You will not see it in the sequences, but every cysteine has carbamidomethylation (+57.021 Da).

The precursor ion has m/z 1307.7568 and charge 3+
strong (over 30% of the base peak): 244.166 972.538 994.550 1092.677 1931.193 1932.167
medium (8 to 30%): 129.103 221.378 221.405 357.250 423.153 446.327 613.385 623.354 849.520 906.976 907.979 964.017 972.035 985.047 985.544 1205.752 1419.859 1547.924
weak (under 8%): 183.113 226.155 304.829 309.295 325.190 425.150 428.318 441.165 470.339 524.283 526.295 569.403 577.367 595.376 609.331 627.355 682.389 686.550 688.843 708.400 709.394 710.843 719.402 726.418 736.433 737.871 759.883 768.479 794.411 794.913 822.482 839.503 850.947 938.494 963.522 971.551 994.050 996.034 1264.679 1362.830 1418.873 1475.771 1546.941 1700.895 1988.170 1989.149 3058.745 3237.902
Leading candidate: (ac)-LQLAIRNDEELNKLLGKVTIAQGGVLPNIQAVLLPK - fairly confident, 85%
Molecular formula: C177H306N48O51
Theoretical neutral mass: 3920.2827 Da
Mass error: -8.7 ppm
Intensity explained: 29%
Bonds covered: 9 of 35
Precursor neutral mass: 3920.249 Da
Matched peaks: y1-H2O = 129.103; y2-H2O = 226.155; y2 = 244.166; LPN internal = 325.190; y3 = 357.250; y4 = 470.339; PNIQA internal = 524.283; y5 = 569.403; PNIQAV internal = 623.354; y10 = 1092.677; y11 = 1205.752; y14 = 1418.873; y15 = 1546.941; y19 = 1931.193

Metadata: Biological source: Homo sapiens. Experimental condition: material: liver tissue; method: LC-MS/MS, Q Exactive HF. The fragments were produced by HCD.